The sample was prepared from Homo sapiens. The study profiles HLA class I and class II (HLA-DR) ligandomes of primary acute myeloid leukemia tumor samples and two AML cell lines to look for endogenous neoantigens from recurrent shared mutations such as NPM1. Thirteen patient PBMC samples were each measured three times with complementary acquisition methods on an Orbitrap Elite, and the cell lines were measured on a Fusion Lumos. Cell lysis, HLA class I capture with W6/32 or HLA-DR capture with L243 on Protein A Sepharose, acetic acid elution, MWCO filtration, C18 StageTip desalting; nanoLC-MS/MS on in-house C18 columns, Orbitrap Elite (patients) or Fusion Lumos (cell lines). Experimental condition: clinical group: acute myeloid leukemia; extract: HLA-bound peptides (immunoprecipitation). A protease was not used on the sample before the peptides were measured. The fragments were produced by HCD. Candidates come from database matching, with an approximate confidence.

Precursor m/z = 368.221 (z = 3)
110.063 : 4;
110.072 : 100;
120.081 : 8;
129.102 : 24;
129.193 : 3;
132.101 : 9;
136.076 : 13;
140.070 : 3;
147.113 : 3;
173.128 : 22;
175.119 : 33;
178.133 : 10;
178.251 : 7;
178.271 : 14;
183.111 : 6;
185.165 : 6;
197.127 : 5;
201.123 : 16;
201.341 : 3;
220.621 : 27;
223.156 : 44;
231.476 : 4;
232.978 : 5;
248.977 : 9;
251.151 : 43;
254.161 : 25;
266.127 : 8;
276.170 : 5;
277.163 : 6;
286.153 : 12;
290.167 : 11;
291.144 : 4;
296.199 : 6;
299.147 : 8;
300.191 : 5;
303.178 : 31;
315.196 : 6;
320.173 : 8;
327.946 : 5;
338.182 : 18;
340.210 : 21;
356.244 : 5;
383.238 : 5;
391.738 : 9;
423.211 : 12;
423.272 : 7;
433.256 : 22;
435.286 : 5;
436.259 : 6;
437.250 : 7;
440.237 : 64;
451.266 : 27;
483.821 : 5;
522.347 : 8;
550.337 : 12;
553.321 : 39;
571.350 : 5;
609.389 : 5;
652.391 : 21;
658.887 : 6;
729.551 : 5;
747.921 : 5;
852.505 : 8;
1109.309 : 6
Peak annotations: 110.072 (imm(H)), 173.128 (internal IS-CO), 175.119 (y1), 183.111 (internal IS-H2O), 201.123 (internal IS), 220.621 (y3 2+), 223.156 (a2), 251.151 (b2), 266.127 (internal HQ), 277.163 (y4 2+), 286.153 (y2-NH3), 300.191 (internal SLV), 303.178 (y2), 320.173 (b3-H2O), 338.182 (b3), 383.238 (y6 2+), 391.738 (b7-H2O 2+), 423.211 (y3-NH3), 423.272 (a4), 433.256 (b4-H2O), 440.237 (y3), 451.266 (b4), 550.337 (b5), 553.321 (y4), 652.391 (y5), 852.505 (y7)
Possible sequences:
1. HISLVIHQR (99%)
PTMs: none
Share of listed intensity explained: 68%
Cleavages seen: 7 of 8
Protein match: Zinc finger protein 777 (ZNF777, Q9ULD5)